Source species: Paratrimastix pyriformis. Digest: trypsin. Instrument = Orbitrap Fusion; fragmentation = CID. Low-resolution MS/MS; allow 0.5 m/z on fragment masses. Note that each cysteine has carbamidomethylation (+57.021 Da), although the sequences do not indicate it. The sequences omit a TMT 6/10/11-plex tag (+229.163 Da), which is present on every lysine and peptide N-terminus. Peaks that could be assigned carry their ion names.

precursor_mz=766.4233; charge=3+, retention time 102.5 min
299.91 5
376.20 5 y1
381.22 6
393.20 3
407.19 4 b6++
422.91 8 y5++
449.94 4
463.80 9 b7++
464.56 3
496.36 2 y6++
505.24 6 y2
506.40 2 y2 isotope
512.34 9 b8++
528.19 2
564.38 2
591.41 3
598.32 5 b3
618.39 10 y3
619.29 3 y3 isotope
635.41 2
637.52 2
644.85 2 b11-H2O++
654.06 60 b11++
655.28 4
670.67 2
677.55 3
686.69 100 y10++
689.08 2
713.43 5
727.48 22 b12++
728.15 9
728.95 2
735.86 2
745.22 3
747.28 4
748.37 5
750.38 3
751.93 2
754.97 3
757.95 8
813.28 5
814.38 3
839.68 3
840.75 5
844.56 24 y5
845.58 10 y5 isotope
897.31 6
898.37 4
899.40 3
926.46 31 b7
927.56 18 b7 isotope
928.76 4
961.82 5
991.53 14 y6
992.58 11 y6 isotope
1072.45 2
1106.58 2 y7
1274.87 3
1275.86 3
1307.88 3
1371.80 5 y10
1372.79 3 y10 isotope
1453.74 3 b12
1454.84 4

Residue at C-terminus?
It is lysine (K).

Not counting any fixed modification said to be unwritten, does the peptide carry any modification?
No modification to report.

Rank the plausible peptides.
RPDGSAIPPADFPEIEK, probability 99%

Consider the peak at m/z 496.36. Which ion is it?
The peak at m/z 496.36 is y6++: the last 6 residues (FPEIEK), charge 2+.

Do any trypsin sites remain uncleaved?
Zero.